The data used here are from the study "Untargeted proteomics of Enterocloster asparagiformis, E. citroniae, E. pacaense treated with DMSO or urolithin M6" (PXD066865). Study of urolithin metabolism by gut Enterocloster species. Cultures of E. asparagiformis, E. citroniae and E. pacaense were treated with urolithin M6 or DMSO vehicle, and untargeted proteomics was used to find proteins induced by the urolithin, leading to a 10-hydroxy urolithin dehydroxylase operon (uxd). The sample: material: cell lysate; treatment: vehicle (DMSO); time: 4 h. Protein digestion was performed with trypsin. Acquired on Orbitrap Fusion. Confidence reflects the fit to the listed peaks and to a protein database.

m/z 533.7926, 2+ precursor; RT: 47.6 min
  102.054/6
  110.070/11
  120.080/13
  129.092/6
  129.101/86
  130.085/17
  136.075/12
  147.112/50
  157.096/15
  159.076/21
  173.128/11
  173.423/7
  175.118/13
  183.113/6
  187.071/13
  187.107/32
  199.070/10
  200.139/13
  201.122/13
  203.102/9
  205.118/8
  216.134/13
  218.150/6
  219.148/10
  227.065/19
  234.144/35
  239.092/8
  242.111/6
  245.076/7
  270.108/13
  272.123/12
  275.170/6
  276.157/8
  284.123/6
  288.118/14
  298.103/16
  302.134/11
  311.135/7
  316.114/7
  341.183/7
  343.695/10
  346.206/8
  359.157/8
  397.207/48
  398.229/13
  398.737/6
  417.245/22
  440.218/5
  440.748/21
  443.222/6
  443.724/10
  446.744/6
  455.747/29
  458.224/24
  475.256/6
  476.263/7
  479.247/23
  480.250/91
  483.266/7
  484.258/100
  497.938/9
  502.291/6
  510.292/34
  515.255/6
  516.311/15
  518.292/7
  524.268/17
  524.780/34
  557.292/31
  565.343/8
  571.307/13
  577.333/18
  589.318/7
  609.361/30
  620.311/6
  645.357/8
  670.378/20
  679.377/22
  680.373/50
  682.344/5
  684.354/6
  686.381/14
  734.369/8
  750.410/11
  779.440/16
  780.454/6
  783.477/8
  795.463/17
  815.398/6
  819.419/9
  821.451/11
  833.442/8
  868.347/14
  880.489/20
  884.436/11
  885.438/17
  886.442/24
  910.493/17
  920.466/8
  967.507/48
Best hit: TVVEAVAYSK
Estimated confidence: fairly high
Other possibilities: n/a
Error: +0.0 ppm
Explained intensity: 23%
Bonds covered: 5 of 9
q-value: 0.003
Neutral mass: 1065.571 Da
Order not shown by the fragments: V3-A7
Matched peaks:
102.054,immonium E
129.101,y1-18
130.085,y1-17
136.075,immonium Y
147.112,y1
173.128,a2
183.113,b2-18
201.122,b2
216.134,y2-18
234.144,y2
397.207,y3
483.266,y9^2
524.780,p-18^2
670.378,b7
833.442,b8
920.466,b9